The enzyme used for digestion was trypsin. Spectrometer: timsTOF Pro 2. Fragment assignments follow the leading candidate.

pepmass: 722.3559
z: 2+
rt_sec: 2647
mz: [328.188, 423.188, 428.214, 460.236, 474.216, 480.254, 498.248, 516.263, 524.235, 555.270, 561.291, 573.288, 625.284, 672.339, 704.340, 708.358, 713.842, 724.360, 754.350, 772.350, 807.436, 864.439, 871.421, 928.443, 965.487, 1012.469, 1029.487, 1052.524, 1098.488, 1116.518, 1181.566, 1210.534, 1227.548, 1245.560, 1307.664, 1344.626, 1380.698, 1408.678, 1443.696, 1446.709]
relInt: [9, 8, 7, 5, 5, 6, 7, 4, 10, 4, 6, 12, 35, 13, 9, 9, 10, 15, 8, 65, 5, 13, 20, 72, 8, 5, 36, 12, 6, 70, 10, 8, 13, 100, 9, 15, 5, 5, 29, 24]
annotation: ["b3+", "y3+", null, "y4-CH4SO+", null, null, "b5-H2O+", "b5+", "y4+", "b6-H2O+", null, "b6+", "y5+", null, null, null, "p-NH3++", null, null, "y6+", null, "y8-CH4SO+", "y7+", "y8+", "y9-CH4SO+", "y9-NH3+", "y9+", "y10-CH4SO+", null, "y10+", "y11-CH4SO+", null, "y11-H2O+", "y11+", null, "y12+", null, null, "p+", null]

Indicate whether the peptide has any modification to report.
Yes. Present: oxidation on M11.

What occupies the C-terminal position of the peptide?
Lysine [K].

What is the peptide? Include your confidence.
* VVESTGVFTTM(+15.99)EK, 99%

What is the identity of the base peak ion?
That's y11+ at m/z 1245.560, in other words the last 11 residues (ESTGVFTTMEK), charge 1+.

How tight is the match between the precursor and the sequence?
Theory gives m/z 722.3554; the error is then +0.7 ppm.

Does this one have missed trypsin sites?
Count: 0.

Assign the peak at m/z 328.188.
The peak at m/z 328.188 belongs to b3+, i.e. the first 3 residues (VVE), charge 1+.